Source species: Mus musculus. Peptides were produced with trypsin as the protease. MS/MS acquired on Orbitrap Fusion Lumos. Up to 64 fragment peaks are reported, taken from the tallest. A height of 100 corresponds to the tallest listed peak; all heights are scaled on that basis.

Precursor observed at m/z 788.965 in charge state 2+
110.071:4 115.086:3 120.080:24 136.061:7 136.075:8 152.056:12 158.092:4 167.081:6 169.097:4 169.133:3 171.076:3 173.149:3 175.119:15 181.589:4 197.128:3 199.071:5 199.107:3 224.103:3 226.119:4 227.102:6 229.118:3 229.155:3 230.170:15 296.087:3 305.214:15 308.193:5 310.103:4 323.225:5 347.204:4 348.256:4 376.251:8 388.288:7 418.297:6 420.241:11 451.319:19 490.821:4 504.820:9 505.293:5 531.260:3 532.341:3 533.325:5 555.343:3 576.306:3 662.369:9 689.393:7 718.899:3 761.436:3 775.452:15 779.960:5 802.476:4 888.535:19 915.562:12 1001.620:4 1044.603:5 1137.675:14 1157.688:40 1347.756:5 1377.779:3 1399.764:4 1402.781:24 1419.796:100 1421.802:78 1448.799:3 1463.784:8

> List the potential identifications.
  (tmtpro)-DLELLIQTATR - 0.99

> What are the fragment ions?
158.092  y1-NH3
175.119  y1
305.214  intact tag
347.204  y3
420.241  b1
533.325  b2
576.306  y5
662.369  b3
689.393  y6
775.452  b4
779.960  prec-H2O++
802.476  y7
888.535  b5
915.562  y8
1001.620  b6
1044.603  y9
1157.688  y10